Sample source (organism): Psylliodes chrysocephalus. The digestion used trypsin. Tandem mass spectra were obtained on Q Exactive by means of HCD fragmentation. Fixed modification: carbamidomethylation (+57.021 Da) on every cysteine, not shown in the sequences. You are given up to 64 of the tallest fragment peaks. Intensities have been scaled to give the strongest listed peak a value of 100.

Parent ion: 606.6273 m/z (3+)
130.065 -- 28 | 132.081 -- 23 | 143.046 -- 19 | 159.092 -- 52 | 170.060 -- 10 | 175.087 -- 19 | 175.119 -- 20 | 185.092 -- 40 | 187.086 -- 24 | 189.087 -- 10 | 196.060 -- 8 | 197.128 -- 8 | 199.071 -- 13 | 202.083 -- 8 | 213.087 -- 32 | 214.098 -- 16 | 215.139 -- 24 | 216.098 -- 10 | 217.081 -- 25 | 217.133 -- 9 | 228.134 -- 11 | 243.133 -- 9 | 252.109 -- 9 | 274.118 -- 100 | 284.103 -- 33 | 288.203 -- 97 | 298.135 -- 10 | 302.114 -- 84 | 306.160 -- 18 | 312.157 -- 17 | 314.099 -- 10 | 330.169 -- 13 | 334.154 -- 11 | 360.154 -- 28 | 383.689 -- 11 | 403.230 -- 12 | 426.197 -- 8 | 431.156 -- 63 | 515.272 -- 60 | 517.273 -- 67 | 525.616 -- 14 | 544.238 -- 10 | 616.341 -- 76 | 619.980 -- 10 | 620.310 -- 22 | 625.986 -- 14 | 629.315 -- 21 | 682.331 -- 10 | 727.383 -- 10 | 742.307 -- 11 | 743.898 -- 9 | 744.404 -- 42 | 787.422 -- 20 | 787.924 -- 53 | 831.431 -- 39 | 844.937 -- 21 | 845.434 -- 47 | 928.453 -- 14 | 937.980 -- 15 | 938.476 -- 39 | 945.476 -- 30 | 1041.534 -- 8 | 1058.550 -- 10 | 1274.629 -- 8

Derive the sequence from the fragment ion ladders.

From precursor m/z 606.6273 and charge 3+, the neutral mass comes to 1816.860 Da.

y series | from C-terminus | start H2O + H+ (19.018):
y1 175.119: +156.101 = R
y2 288.203: +113.084 = L/I
y3 403.230: +115.027 = D
y4 517.273: +114.043 = N
y5 616.341: +99.068 = V
y6 744.404: +128.063 = Q
y7 831.431: +87.027 = S
y8 945.476: +114.045 = N
y9 1058.550: +113.074 = L/I
y11 1274.629: +216.079 = a mass that would fit D + T, or E + S
From the last y ion up to MH+: 543.24 = a gap of unknown composition

b series, read from the N-terminus, beginning at a proton (1.007):
b2 302.114: +301.107 = a mass that would fit D + W
b3 431.156: +129.042 = E
b4 544.238: +113.082 = L/I

Together the steps give {301.107}EL{216.079}LNSQVNDLR, with each open stretch written as its mass. L stands for leucine or isoleucine, which have the same mass.

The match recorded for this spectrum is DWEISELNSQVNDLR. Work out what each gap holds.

301.107 Da is DW, whose residues add up to 301.106.
216.079 Da is SE, whose residues add up to 216.075.
The whole peptide comes to 1816.859 Da, against 1816.860 measured.

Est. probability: 0.99
Ions assigned:
mz,ion
175.119,y1
288.203,y2
403.230,y3
517.273,y4
616.341,y5
744.404,y6
831.431,y7
945.476,y8
1058.550,y9
1274.629,y11
302.114,b2
431.156,b3
544.238,b4
928.453,y8-NH3
1041.534,y9-NH3
284.103,b2-H2O
742.307,b6-H2O
274.118,a2
189.087,int SE-CO
199.071,int SE-H2O
202.083,int NS
215.139,int EI-CO
216.098,int SQ
217.081,int SE
228.134,int LN
243.133,int EI
312.157,int EIS-H2O
330.169,int EIS
159.092,imm. W